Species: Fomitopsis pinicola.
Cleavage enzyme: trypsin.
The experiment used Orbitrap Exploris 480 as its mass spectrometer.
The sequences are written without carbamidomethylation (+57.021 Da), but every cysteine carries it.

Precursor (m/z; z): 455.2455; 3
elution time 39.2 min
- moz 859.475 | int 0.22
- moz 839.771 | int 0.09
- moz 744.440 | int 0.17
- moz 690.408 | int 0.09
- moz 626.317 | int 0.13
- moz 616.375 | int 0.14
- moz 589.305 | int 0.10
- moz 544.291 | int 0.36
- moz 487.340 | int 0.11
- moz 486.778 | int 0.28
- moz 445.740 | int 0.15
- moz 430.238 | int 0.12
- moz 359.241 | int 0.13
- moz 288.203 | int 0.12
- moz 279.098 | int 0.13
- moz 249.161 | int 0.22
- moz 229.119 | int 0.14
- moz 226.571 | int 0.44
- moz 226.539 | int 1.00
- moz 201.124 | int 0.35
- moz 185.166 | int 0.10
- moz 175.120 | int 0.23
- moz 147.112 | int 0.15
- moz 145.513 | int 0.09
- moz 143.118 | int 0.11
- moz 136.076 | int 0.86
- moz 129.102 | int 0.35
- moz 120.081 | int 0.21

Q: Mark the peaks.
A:
175.120,y1+
359.241,y3+
487.340,y4+
616.375,y5+
744.440,y6+
859.475,y7+
430.238,y7++
486.778,y8++
544.291,y9++
249.161,a2+
201.124,int(DL-CO)
229.119,int(DL)
279.098,int(YD)
136.076,imm. Y

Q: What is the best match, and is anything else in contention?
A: {"LYDLDQEKLAR": "confident"}

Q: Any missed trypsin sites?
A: The peptide has 1, after K8.

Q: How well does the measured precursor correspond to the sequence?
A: Since the calculated m/z is 455.2454, the error works out to +0.2 ppm.

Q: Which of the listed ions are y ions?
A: y1, y3, y4, y5, y6, y7, y8 and y9.

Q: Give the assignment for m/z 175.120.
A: m/z 175.120: y1+, the last residue (R), charge 1+.